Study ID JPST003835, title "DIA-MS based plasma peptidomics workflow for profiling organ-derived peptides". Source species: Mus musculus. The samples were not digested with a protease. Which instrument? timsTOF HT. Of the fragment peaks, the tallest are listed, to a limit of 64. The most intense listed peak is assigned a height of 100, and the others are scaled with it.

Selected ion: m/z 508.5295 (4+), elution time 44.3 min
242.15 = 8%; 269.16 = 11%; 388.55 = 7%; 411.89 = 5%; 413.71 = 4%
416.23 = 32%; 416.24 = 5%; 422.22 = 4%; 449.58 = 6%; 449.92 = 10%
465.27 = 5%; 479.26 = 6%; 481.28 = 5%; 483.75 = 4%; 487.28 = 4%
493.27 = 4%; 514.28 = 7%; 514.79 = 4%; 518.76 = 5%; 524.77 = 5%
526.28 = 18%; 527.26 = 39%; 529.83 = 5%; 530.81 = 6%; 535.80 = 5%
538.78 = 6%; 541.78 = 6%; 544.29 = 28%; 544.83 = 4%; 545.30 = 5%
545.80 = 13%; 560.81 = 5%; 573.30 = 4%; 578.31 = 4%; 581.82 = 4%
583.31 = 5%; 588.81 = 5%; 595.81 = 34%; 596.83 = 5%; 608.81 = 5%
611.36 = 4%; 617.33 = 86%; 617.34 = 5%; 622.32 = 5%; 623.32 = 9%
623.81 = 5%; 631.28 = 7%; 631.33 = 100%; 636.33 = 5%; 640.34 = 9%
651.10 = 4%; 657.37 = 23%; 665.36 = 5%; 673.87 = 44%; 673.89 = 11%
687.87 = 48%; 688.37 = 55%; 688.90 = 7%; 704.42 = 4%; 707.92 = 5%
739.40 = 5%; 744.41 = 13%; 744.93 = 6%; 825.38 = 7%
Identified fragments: 269.16 y2, 416.23 y3, 422.22 b6^2+, 514.28 b8^2+, 526.28 y4-18, 527.26 y4-17, 544.29 y4, 595.81 b9^2+, 622.32 b10-18^2+, 631.33 b10^2+, 640.34 y5-17, 657.37 y5, 687.87 b11^2+, 688.37 b11^2+ isotope, 744.41 b12^2+
Putative peptide: [+42.0106]-MDNRKRLAYAIIQFLH (0.99)
Mods: acetylation on the N-terminus
Molecular formula: C92H147N27O23S
Precursor error: +0.3 ppm
Matched intensity: 52%
Cleavages seen: 8 of 15
Organism: Mus musculus
Measured neutral mass: 2030.089 Da